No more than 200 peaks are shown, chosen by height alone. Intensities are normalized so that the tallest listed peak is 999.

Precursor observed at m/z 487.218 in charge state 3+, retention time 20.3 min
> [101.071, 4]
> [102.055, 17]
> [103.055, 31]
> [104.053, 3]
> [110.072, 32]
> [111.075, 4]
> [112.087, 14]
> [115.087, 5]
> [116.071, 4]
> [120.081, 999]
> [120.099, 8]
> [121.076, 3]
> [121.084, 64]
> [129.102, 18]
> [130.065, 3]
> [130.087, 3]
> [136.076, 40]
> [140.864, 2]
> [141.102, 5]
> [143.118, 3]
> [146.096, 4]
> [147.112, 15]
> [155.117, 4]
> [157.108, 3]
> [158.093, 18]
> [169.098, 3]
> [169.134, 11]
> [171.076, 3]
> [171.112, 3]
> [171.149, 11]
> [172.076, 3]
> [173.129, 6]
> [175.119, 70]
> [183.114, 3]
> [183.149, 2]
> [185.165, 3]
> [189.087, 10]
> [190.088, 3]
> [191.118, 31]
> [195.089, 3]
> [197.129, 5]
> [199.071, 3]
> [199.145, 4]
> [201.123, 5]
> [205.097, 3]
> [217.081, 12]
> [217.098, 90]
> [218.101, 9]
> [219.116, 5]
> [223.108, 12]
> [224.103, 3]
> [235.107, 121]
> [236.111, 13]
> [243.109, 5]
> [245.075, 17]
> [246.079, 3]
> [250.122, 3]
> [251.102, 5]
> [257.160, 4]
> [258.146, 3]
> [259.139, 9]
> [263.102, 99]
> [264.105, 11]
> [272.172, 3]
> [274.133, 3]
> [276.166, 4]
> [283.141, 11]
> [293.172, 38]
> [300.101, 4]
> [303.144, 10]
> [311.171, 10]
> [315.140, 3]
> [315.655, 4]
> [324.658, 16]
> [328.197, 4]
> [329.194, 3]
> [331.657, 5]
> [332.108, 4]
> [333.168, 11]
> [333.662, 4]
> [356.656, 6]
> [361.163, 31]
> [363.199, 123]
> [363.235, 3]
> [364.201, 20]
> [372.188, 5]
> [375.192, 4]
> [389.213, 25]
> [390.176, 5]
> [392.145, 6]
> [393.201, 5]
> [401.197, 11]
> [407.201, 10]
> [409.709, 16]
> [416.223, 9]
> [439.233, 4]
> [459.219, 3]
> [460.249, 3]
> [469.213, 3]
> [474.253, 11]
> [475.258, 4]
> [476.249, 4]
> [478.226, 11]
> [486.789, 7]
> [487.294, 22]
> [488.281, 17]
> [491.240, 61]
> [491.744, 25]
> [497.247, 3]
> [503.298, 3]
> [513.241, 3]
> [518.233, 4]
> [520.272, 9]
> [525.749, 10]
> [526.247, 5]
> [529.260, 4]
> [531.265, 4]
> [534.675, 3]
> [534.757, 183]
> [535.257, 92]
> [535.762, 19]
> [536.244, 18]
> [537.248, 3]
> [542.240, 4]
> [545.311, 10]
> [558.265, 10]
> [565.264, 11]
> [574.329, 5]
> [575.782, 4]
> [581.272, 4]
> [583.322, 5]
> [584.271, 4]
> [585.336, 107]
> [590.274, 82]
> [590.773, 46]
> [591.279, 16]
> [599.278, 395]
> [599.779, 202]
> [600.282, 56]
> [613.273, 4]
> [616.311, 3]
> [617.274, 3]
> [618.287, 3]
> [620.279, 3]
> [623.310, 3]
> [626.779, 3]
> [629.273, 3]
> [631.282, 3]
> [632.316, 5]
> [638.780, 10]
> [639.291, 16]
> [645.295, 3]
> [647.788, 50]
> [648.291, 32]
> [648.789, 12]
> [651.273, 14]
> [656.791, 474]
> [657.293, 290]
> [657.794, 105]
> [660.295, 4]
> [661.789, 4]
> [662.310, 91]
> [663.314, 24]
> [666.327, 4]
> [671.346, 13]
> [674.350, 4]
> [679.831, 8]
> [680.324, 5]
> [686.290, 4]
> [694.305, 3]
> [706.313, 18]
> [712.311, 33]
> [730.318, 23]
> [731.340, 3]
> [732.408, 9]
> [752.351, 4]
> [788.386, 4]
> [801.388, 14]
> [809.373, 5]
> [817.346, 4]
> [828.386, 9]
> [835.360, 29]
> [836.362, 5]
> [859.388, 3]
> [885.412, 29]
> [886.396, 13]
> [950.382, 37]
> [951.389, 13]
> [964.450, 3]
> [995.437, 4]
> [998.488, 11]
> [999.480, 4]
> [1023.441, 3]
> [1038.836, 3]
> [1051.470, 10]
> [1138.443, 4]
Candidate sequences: {"FDESYRPSDSTR": "99%"}
Monoisotopic mass: 1458.6375 Da
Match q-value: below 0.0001
Precursor neutral mass: 1458.632 Da
Order not shown by the fragments: P7-S8
Assignments:
  102.055 Imm-E
  112.087 Imm-R-NH3
  120.081 Imm-F
  121.084 Imm-F isotope
  136.076 Imm-Y
  157.108 y1-H2O
  158.093 y1-NH3
  171.076 internal ST-H2O
  175.119 y1
  189.087 internal ST
  199.071 internal ES-H2O
  217.081 internal ES
  223.108 internal SY-CO
  235.107 a2
  236.111 a2 isotope
  245.075 internal DE
  246.079 internal DE isotope
  251.102 internal SY
  259.139 y2-NH3
  263.102 b2
  264.105 b2 isotope
  276.166 y2
  331.657 y6²⁺
  332.108 internal DES
  363.199 y3
  364.201 y3 isotope
  392.145 b3
  401.197 y7-NH3²⁺
  407.201 internal SYR
  409.709 y7²⁺
  478.226 y4
  491.240 y8²⁺
  491.744 y8²⁺ isotope
  525.749 y9-H2O²⁺
  526.247 y9-H2O²⁺ isotope
  534.757 y9²⁺
  535.257 y9²⁺ isotope
  535.762 y9²⁺ 2nd isotope
  536.244 internal ESYR
  537.248 internal ESYR isotope
  590.274 y10-H2O²⁺
  590.773 y10-H2O²⁺ isotope
  591.279 y10-H2O²⁺ 2nd isotope
  599.278 y10²⁺
  599.779 y10²⁺ isotope
  600.282 y10²⁺ 2nd isotope
  647.788 y11-H2O²⁺
  648.291 y11-H2O²⁺ isotope
  648.789 y11-H2O²⁺ 2nd isotope
  656.791 y11²⁺
  657.293 y11²⁺ isotope
  657.794 y11²⁺ 2nd isotope
  662.310 y6
  663.314 y6 isotope
  801.388 y7-NH3
  964.450 y8-NH3
Looks chimeric with: M(+15.99)VTHGSTFPVNQK (3+, m/z 487.91): y1 147.112, y3 389.213, y4 488.281, b5 542.240, y5 585.336, b6 629.273, b7 730.318, y6 732.408

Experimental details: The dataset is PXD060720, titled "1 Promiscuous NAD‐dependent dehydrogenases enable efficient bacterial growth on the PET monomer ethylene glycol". Organism(s): Paracoccus denitrificans SD1. Experimental condition: material: cells. Protease used: trypsin. Recorded with HCD fragmentation (instrument: Orbitrap Exploris 480).